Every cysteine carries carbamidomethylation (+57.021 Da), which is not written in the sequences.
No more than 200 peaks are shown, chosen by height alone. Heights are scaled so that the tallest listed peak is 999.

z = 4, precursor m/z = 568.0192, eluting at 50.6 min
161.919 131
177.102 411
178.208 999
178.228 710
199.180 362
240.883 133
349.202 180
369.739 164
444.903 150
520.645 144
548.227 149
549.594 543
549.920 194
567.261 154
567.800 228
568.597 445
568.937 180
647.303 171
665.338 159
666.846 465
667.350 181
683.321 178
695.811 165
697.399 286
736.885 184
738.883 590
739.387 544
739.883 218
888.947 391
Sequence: GFCQDESIYK[GG]TEPRPEAK, probability 0.60
Observed mass: 2268.048 Da
Interpreted peaks: y6 (697.399); y6++ (349.202); y10++ (666.846); y10+++ (444.903); y14++ (888.947); a2 (177.102); y10++ M+1 (667.350)

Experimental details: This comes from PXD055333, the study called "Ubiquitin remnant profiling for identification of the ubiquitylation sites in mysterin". The sample comes from Homo sapiens. Experimental condition: strain: HEK293T; material: cells; genotype: mysterin RING finger mutant (H4014N) overexpression; extract: K-ε-GG ubiquitin remnant peptide enrichment. Proteins were digested with trypsin. Fragmentation by HCD; spectra measured on Orbitrap Fusion Lumos.